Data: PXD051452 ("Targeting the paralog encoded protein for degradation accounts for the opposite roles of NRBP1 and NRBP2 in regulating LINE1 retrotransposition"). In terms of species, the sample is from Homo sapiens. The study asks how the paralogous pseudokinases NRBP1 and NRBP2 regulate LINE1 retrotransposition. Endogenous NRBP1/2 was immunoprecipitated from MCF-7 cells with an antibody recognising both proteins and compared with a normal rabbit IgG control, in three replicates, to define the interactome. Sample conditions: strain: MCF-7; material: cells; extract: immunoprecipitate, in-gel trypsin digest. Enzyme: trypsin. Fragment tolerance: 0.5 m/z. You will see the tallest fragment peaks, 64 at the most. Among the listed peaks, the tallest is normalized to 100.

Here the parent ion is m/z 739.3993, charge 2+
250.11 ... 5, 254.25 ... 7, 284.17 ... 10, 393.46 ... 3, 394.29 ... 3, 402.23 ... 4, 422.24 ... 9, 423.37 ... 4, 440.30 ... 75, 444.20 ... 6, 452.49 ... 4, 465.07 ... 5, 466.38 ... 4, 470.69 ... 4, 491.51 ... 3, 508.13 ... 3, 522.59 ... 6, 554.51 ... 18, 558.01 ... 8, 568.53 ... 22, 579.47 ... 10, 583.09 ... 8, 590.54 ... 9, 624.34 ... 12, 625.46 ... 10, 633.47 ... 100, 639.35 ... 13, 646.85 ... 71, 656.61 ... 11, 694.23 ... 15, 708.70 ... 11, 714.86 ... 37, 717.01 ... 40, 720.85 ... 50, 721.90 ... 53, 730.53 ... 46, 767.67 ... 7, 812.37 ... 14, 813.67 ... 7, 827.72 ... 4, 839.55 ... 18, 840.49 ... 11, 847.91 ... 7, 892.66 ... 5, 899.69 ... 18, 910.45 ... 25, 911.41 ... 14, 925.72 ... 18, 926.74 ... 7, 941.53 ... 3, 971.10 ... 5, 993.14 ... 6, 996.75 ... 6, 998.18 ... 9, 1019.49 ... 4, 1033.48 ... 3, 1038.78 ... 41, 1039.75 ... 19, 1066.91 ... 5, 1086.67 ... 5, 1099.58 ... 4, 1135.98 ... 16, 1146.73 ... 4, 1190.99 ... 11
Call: [+26.0157]-ADTGHAFLAKPPAR
Confidence: 75%
Other candidates: none in contention
Precursor neutral mass: 1476.784 Da
Marked peaks: {"440.30": "y4", "568.53": "y5 +K", "639.35": "y6 +A", "899.69": "y8 +FL", "554.51": "y10++ +HA", "583.09": "y11++ +G", "633.47": "y12++ +T", "579.47": "b6", "839.55": "b8 +FL", "910.45": "b9 +A", "1038.78": "b10 +K", "422.24": "y4-H2O", "1146.73": "y11-H2O", "892.66": "b9-H2O", "730.53": "precursor-H2O++", "840.49": "b8 M+1", "911.41": "b9 M+1", "1039.75": "b10 M+1"}